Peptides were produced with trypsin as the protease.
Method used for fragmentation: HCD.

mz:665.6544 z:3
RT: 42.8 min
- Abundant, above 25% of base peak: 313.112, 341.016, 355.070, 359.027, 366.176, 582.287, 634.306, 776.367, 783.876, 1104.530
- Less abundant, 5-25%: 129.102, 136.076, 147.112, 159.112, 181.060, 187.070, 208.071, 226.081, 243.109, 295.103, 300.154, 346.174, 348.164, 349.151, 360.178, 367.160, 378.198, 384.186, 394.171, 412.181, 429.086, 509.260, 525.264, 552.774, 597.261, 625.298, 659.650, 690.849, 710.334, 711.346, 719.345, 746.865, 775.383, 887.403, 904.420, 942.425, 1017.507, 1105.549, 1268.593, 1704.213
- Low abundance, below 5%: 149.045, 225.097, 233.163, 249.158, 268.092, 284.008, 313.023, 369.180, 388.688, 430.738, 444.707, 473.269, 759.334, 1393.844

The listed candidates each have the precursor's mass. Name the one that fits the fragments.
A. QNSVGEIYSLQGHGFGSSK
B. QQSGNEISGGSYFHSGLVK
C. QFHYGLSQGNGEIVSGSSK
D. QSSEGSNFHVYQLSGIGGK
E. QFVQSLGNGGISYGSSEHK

QNSVGEIYSLQGHGFGSSK, option A. Tally of matched b and y ions: 17 for A, 1 for B, 3 for C, 1 for D and 2 for E.

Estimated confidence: almost certain, 99%
Peak labels: 129.102: y1-H2O+ | 136.076: Imm-Y | 147.112: y1+ | 187.070: internal-GE | 225.097: b2-H2O+ | 226.081: b2-NH3+ | 243.109: b2+ | 300.154: internal-GEI | 313.112: b3-NH3+ | 349.151: internal-GFGS | 360.178: y7++ | 378.198: y4+ | 388.688: y8++ | 412.181: b4-NH3+ | 509.260: y10++ | 525.264: y5+ | 552.774: y11++ | 582.287: y6+ | 597.261: b6-H2O+ | 625.298: y12-H2O++ | 634.306: y12++ | 659.650: prec-H2O+++ | 690.849: y13++ | 719.345: y7+ | 759.334: y8-NH3+ | 776.367: y8+ | 783.876: y15++ | 887.403: y9-NH3+ | 904.420: y9+ | 1017.507: y10+ | 1104.530: y11+